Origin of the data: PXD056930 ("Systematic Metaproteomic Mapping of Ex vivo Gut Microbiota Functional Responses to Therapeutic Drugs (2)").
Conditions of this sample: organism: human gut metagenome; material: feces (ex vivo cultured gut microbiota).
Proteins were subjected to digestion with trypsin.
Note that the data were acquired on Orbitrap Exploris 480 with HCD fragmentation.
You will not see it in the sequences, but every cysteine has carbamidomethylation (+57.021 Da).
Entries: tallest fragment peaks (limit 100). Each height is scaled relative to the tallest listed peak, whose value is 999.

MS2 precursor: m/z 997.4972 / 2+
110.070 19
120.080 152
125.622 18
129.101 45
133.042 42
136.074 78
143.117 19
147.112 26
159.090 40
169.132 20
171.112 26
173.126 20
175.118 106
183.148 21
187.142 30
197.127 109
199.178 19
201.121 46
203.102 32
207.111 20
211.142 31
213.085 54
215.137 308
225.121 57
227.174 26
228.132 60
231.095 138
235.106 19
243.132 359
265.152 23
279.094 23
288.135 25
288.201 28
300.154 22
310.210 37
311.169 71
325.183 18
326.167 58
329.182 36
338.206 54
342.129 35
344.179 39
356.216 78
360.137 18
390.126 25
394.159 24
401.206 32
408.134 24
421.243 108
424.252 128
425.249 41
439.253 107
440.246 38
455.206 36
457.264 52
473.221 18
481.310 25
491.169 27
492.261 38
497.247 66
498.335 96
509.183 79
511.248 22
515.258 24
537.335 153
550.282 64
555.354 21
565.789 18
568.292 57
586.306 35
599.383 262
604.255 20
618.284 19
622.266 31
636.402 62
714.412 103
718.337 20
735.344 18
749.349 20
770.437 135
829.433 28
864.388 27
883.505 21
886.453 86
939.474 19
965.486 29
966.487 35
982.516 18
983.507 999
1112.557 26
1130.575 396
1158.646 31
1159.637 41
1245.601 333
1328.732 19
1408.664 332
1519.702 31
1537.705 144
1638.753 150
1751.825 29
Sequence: ELLTEYDFPGDDTPIIR
P(correct): 99%
Alternative assignments: none found
Mods: none; Elemental formula: C90H136N20O31; Precursor error: +5.9 ppm; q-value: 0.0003
Ion assignments: 175.12 [y1 +R]; 288.20 [y2 +I]; 498.34 [y4 +PI]; 599.38 [y5 +T]; 714.41 [y6 +D]; 829.43 [y7 +D]; 886.45 [y8 +G]; 983.51 [y9 +P]; 492.26 [y9^2]; 1130.58 [y10 +F]; 565.79 [y10^2]; 1245.60 [y11 +D]; 1408.66 [y12 +Y]; 1537.71 [y13 +E]; 1638.75 [y14 +T]; 1751.83 [y15 +L]; 243.13 [b2 +EL]; 356.22 [b3 +L]; 457.26 [b4 +T]; 586.31 [b5 +E]; 864.39 [b7 +YD]; 481.31 [y4-NH3]; 965.49 [y9-H2O]; 966.49 [y9-NH3]; 1112.56 [y10-H2O]; 1519.70 [y13-H2O]; 225.12 [b2-H2O]; 338.21 [b3-H2O]; 439.25 [b4-H2O]; 568.29 [b5-H2O]; 215.14 [a2]; 183.15 [internal PI-CO]; 199.18 [internal LL-CO]; 203.10 [internal TE-CO]; 211.14 [internal PI]; 213.09 [internal TE-H2O]; 227.17 [internal LL]; 231.10 [internal TE]; 279.09 [internal YD]; 326.17 [internal LTE-H2O]; 344.18 [internal LTE]; 390.13 [internal EYD-H2O]; 394.16 [internal TEY]; 408.13 [internal EYD]; 509.18 [internal TEYD]; 120.08 [Imm-F]; 136.07 [Imm-Y]